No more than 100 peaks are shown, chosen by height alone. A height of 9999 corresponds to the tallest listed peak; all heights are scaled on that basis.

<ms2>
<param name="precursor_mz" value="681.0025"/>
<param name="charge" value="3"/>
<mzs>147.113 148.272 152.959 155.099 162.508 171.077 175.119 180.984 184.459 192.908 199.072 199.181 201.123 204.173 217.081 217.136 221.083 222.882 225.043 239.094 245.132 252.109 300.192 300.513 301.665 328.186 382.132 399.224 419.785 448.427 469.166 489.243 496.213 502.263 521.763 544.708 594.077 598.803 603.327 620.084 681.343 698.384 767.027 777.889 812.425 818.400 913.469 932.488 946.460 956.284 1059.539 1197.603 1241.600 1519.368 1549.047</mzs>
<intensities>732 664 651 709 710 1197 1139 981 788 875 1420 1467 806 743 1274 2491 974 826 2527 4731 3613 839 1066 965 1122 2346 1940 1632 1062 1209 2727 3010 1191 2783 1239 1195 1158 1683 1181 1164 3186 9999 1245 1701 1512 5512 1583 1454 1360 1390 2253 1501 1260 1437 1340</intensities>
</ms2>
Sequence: ESSNSLLNHQLSEIDQAR (fairly high, 90%)
Monoisotopic mass: 2039.9872 Da; Precursor error: -0.8 ppm; Share of listed intensity explained: 23%; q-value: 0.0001; Organism: Mus musculus; Residues the ladder does not order: E1-S2, S3-N4, S5-N8, Q10-L11, S12-E13, D15-A17
What each peak is: 175.119 -> y1, 199.072 -> b2-H2O, 217.081 -> b2, 301.665 -> y5^2, 489.243 -> y4, 521.763 -> y9-NH3^2, 598.803 -> y10^2, 812.425 -> y14^2, 818.400 -> y7, 913.469 -> y8-H2O, 1059.539 -> y9

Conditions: The sample originates from Mus musculus. Recorded for this sample: material: RNA pull-down eluate from differentiated neuronal cell lysate; extract: desthiobiotinylated RNA affinity purification. Digestion of the proteins employed trypsin. Note that the instrument was Q Exactive HF. Processing: isotope clusters collapsed and converted to charge 1; other peaks left as measured.